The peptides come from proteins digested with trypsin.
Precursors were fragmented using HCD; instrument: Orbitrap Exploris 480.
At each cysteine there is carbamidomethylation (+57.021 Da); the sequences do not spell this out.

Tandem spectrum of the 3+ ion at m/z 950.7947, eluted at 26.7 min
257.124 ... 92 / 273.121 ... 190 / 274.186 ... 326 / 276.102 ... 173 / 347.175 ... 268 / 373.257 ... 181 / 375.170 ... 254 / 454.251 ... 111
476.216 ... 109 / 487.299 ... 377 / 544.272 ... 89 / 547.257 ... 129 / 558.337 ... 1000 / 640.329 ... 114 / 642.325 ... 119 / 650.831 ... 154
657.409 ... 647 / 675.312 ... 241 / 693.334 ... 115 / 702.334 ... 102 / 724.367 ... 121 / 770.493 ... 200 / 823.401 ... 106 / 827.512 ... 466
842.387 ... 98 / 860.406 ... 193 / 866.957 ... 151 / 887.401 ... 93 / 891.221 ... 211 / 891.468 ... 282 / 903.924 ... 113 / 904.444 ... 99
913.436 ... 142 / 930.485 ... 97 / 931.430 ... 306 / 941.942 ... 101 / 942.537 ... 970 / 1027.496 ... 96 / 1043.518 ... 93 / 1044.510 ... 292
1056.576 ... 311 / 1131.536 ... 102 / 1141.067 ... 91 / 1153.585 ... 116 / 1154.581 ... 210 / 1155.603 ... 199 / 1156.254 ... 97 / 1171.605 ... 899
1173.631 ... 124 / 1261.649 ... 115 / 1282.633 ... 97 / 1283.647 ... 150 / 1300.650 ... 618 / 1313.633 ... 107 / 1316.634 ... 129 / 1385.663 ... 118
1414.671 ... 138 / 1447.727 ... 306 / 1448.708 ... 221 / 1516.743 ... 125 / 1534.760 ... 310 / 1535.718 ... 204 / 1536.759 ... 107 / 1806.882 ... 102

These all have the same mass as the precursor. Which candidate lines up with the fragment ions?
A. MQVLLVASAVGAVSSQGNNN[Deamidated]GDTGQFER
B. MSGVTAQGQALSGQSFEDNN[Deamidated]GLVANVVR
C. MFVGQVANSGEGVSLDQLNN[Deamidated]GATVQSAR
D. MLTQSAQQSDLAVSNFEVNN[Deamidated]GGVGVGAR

Which one? B, MSGVTAQGQALSGQSFEDNN[Deamidated]GLVANVVR. Matched b and y ions: 0 for A, 27 for B, 1 for C and 1 for D.

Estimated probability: 99%
Annotation: {"558.337": "y5", "942.537": "y9", "1171.605": "y11", "657.409": "y6", "1300.650": "y12", "827.512": "y8", "487.299": "y4", "274.186": "y2", "1056.576": "y10", "1534.760": "y14", "931.430": "b10", "1447.727": "y13", "1044.510": "b11", "347.175": "a4", "375.170": "b4", "675.312": "b7", "1154.581": "y11-NH3", "770.493": "y7", "860.406": "b9", "273.121": "int(SGQ)", "373.257": "y3", "276.102": "b3", "650.831": "y12++", "1283.647": "y12-NH3", "913.436": "b10-H2O", "1316.634": "b14", "547.257": "b6", "1516.743": "y14-H2O", "724.367": "y13++", "642.325": "y12-NH3++", "1385.663": "b15-H2O", "1153.585": "y11-H2O", "903.924": "y17++", "476.216": "b5", "823.401": "y15-NH3++", "1131.536": "b12", "1806.882": "y17", "842.387": "b9-H2O", "1282.633": "y12-H2O", "1027.496": "b11-NH3", "257.124": "int(AQG)"}